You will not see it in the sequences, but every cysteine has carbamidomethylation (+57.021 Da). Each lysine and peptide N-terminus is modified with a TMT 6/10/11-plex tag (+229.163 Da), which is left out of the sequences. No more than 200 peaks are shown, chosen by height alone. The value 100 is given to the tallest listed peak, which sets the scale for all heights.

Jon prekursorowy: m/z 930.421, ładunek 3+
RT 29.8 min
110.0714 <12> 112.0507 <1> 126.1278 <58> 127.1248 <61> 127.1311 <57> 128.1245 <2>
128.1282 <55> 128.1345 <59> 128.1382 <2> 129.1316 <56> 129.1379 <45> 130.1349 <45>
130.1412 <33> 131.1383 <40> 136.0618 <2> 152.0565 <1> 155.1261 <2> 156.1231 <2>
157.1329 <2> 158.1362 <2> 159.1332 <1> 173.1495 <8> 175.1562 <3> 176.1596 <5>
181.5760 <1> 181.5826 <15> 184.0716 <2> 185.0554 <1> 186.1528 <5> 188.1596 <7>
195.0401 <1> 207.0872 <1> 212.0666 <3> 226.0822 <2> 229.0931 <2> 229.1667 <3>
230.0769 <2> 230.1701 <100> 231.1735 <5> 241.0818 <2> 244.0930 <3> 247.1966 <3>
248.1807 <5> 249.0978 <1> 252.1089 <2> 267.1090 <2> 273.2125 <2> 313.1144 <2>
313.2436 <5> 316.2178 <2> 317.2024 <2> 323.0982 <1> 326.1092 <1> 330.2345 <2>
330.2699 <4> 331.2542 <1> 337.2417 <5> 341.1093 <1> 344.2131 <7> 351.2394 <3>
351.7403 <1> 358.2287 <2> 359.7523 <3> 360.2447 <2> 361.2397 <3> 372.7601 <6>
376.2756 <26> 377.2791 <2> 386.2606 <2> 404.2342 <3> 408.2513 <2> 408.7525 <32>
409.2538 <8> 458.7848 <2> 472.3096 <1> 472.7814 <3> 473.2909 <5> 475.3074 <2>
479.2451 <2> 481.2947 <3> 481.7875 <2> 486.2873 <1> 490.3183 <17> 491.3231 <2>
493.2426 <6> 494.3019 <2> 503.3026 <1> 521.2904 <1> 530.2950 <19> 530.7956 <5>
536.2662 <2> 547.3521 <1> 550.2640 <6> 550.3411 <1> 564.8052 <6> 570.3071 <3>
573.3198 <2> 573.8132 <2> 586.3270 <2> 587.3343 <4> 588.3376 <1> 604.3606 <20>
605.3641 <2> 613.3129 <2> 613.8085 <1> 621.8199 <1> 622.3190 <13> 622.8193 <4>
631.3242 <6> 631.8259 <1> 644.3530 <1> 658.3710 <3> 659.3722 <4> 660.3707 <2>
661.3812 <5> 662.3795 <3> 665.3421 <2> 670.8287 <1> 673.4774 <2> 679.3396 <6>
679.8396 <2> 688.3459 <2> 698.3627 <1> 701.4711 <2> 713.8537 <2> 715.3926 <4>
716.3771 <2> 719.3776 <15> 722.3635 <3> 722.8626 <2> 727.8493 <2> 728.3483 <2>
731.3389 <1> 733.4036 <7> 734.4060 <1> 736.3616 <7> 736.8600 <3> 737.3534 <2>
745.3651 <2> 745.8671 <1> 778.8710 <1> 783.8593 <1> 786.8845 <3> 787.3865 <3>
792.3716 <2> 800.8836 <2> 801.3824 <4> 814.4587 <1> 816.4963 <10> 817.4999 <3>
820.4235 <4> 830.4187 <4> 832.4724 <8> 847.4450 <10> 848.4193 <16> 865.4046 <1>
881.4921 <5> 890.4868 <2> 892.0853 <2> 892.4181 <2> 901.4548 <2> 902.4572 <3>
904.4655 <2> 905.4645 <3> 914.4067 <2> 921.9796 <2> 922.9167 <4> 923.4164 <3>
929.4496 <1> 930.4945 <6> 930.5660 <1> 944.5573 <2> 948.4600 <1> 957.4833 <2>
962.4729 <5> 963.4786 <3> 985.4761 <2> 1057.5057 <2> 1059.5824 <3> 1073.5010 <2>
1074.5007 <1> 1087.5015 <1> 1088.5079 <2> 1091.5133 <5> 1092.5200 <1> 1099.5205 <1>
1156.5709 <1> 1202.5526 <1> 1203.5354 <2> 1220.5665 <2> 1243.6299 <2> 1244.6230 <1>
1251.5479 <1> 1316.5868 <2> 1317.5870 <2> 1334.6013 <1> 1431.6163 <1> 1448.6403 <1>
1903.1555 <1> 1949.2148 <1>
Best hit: NKDQDS[+79.9663]DNNEEDNENNK - 99%
Mods: phosphorylation on S6
Intensity explained: 72%
Bonds covered: 15 of 16
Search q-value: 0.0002
Protein's organism: Plasmodium falciparum
Observed mass: 2788.241 Da
Stretches of unproven order: S6-D7
Fragment annotation: 376.2756 [y1 +K], 490.3183 [y2 +N], 604.3606 [y3 +N], 733.4036 [y4 +E], 847.4450 [y5 +N], 962.4729 [y6 +D], 1091.5133 [y7 +E], 1220.5665 [y8 +E], 1334.6013 [y9 +N], 1448.6403 [y10 +N], 344.2131 [b1 +N], 701.4711 [b2 +K], 351.2394 [b2++], 816.4963 [b3 +D], 408.7525 [b3++], 944.5573 [b4 +Q], 472.7814 [b4++], 1059.5824 [b5 +D], 530.2950 [b5++], 472.3096 [y2-H2O], 473.2909 [y2-NH3], 587.3343 [y3-NH3], 715.3926 [y4-H2O], 716.3771 [y4-NH3], 830.4187 [y5-NH3], 1073.5010 [y7-H2O], 1202.5526 [y8-H2O], 1203.5354 [y8-NH3], 1316.5868 [y9-H2O], 1431.6163 [y10-NH3], 521.2904 [b5-H2O++], 564.8052 [b6-H3PO4++], 1243.6299 [b7-H3PO4], 622.3190 [b7-H3PO4++], 679.3396 [b8-H3PO4++], 736.3616 [b9-H3PO4++], 800.8836 [b10-H3PO4++], 865.4046 [b11-H3PO4++], 922.9167 [b12-H3PO4++], 316.2178 [a1], 673.4774 [a2], 230.1701 [intact tag], 126.1278 [tag reporter], 127.1248 [tag reporter], 127.1311 [tag reporter], 128.1245 [tag reporter], 128.1282 [tag reporter], 128.1345 [tag reporter], 128.1382 [tag reporter], 129.1316 [tag reporter], 129.1379 [tag reporter], 130.1349 [tag reporter], 130.1412 [tag reporter], 131.1383 [tag reporter], 231.1735 [intact tag iso1], 351.7403 [b2++ iso1], 377.2791 [y1 iso1], 409.2538 [b3++ iso1], 491.3231 [y2 iso1], 530.7956 [b5++ iso1], 588.3376 [y3-NH3 iso1], 605.3641 [y3 iso1], 622.8193 [b7-H3PO4++ iso1], 679.8396 [b8-H3PO4++ iso1], 734.4060 [y4 iso1], 736.8600 [b9-H3PO4++ iso1], 801.3824 [b10-H3PO4++ iso1], 817.4999 [b3 iso1], 923.4164 [b12-H3PO4++ iso1], 963.4786 [y6 iso1], 1074.5007 [y7-H2O iso1], 1092.5200 [y7 iso1], 1244.6230 [b7-H3PO4 iso1], 1317.5870 [y9-H2O iso1]

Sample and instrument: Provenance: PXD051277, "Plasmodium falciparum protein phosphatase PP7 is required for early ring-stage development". Organism(s): Plasmodium falciparum 3D7. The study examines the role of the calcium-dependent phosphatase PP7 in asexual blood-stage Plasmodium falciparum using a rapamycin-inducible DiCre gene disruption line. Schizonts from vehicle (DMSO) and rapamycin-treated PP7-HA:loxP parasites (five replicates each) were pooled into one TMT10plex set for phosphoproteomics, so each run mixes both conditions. Recorded for this sample: strain: 3D7 DiCre PP7-HA:loxP; material: schizonts (saponin-lysed parasite pellet); medium: RPMI 1640 with Albumax II in human erythrocytes; extract: SMOAC phosphopeptide enrichment, basic reversed-phase fractionation; tmt channels: vehicle (DMSO) vs rapamycin-induced PP7 disruption, 5 each; fraction: fraction 4. Protein digestion was performed with trypsin. Instrument and fragmentation method: Orbitrap Eclipse, HCD.